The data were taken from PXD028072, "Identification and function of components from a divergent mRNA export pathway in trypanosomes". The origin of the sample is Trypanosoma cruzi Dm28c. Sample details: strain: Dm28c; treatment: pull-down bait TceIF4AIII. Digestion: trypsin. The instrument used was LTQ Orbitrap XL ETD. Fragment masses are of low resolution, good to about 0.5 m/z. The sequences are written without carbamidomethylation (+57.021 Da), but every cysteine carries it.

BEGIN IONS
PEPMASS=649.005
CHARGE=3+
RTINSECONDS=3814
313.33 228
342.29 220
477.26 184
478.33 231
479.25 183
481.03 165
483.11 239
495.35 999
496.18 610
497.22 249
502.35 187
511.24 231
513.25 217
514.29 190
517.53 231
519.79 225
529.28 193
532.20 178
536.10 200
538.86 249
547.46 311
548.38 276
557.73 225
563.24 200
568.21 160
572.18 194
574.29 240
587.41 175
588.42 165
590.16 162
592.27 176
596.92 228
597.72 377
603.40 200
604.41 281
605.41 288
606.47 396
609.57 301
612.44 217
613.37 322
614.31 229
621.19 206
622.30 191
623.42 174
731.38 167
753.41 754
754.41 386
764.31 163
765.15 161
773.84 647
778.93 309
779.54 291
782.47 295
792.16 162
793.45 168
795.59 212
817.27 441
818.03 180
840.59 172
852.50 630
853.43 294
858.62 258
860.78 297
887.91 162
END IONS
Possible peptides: {"GLAASPGAAVGQIVFDADSAK": 0.90}
Modifications: none | Elemental formula: C85H137N23O29 | Monoisotopic mass: 1943.9953 Da | Explained intensity: 24% | Bonds covered: 6 of 20 | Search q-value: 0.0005 | Protein: pyruvate, phosphate dikinase (TCDM_00696, V5BBD4) | Position in protein: 423-443 | Species: Trypanosoma cruzi | Observed mass: 1943.993 Da | Residues whose order the peaks leave open: G1-L2, P6-V10, G11-V14, D16-K21
Matched peaks: 753.41 = y7, 773.84 = y16^2+, 852.50 = y8 or b11, 817.27 = y17^2+, 606.47 = y6, 754.41 = y7 M+1, 547.46 = y10^2+ or b13^2+, 596.92 = b14^2+, 795.59 = b10, 887.91 = y19^2+